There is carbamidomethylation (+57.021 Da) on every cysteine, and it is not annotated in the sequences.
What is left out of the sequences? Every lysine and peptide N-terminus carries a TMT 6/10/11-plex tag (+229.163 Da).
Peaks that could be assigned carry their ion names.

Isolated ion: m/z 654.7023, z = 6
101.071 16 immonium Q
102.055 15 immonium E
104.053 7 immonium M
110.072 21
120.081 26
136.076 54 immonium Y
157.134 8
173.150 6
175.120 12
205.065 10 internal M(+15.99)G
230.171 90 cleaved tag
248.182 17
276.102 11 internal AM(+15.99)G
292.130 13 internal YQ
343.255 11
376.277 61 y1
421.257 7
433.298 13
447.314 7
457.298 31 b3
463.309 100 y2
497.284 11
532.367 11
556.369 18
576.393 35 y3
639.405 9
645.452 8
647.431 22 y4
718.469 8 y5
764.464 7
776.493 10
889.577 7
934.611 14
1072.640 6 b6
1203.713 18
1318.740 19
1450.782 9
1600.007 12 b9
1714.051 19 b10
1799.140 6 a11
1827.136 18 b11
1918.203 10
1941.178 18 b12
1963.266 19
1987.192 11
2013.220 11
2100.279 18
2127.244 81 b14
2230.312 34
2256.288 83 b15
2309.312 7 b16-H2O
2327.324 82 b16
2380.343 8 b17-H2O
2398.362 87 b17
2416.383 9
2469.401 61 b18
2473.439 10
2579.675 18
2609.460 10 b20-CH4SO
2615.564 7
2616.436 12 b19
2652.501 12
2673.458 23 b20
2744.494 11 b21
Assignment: AVGKEELGKNINADEAAAM(+15.99)GAVYQAAALSK
Match probability: 99%
Not ruled out: -
Elemental formula: C160[13C]16H292N40[15N]4O53S
Calculated monoisotopic mass: 3922.1645 Da
Precursor error: +1.4 ppm
Protein: Hypoxia up-regulated protein 1 (HYOU1, Q9Y4L1)
Location: 399-428
Organism: Homo sapiens
Stretches of unproven order: A1-G3, K4-E6, L7-K9, A13-D14, V22-A25

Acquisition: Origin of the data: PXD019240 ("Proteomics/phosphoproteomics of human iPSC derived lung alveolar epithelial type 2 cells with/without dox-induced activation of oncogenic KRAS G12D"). Derived from Homo sapiens. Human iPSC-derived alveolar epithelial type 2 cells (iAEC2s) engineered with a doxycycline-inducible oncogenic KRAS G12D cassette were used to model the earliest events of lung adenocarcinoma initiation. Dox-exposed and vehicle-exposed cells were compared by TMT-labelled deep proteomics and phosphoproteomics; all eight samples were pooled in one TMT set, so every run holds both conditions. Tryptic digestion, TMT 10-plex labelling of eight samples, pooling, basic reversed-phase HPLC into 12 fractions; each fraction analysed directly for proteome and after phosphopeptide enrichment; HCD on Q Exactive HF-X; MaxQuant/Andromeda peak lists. Enzyme used for proteolysis: trypsin. Acquired on Q Exactive HF-X. The software merged each recognised isotope cluster into one peak at charge 1.